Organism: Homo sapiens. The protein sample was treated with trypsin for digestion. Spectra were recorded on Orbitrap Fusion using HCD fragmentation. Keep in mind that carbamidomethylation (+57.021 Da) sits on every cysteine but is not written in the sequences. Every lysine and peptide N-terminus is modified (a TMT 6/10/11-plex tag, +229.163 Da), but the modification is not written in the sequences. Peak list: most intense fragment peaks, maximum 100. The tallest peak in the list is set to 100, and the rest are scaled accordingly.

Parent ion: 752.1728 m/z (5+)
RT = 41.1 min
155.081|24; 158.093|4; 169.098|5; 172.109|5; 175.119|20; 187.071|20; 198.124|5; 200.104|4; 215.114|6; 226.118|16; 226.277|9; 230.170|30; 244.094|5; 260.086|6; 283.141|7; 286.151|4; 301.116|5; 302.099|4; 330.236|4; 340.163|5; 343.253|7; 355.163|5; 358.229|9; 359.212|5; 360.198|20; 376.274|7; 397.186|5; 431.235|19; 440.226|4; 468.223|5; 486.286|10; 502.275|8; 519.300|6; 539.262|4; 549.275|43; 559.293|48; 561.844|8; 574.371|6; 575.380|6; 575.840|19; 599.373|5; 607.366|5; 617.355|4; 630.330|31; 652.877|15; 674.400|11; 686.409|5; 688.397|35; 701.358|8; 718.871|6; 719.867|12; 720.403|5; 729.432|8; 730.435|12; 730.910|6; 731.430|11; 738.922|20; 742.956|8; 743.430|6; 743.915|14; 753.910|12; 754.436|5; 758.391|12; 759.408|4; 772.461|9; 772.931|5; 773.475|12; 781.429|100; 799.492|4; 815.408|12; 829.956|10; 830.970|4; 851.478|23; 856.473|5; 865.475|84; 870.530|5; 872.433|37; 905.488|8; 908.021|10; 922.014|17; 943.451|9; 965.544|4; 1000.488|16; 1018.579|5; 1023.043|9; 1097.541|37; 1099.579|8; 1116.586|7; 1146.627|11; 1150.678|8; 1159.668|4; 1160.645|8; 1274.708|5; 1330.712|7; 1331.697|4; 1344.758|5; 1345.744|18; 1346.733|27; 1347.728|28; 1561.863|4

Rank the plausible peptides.
ESPRPLQLPGAEGPAISDGEEGGGEPGAGGGAAGAAGAGR - 0.99

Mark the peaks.
155.081	int. PG
158.093	y1-NH3
169.098	int. PA
175.119	y1
187.071	int. EG
200.104	int. GAA
215.114	y2-NH3
226.118	int. PGA
230.170	whole tag
244.094	int. EGG
260.086	int. SDG
283.141	int. PGAG
286.151	y3-NH3
301.116	int. EGGG
302.099	int. DGE
340.163	int. PGAGG
359.212	b1
360.198	y4
431.235	y5
502.275	y6
519.300	b7(2+)
549.275	y15(2+)
559.293	y7
575.840	b8(2+)
630.330	y8
652.877	b10(2+)
688.397	b11(2+)
743.915	b12-H2O(2+)
758.391	y10
781.429	b13(2+)
815.408	y11
829.956	b14(2+)
856.473	b15-H2O(2+)
865.475	b15(2+)
872.433	y12
922.014	b16(2+)
1000.488	y14
1023.043	b18(2+)
1097.541	y15
1150.678	b8
1561.863	b13